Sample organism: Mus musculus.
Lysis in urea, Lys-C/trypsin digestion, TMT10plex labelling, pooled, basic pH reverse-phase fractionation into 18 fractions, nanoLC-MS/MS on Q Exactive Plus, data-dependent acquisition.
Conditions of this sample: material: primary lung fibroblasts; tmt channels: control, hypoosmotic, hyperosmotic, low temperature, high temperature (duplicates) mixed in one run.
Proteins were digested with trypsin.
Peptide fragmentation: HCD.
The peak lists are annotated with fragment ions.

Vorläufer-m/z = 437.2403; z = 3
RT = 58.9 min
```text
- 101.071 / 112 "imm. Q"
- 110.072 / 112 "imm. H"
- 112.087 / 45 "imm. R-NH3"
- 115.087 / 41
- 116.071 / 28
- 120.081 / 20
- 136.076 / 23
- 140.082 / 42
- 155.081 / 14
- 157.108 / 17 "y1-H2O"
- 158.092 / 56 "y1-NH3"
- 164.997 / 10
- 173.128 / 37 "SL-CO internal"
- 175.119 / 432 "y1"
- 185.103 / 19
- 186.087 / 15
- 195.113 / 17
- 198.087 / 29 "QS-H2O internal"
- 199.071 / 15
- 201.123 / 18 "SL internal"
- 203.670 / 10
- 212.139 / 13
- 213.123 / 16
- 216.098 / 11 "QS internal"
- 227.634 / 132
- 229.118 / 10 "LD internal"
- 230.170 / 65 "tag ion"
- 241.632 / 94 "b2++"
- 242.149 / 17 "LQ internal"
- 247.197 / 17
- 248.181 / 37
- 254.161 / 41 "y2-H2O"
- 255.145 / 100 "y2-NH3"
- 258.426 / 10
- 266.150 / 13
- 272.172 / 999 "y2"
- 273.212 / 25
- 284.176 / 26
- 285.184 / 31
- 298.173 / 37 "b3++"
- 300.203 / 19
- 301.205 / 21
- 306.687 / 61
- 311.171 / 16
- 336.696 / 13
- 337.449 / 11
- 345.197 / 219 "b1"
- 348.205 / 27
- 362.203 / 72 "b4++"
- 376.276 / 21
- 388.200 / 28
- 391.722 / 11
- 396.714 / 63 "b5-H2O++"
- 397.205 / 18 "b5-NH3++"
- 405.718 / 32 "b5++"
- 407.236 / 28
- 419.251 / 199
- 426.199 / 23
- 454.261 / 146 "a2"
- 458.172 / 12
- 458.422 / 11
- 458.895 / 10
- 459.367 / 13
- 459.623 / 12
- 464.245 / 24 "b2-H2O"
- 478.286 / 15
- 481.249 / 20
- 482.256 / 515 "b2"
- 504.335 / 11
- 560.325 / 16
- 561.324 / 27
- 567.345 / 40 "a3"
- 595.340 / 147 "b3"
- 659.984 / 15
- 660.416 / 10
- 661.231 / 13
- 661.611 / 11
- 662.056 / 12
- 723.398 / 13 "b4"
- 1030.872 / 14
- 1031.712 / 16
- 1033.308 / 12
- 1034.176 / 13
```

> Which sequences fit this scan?
1. [+229.1629]-DHLQSLDPR (99%)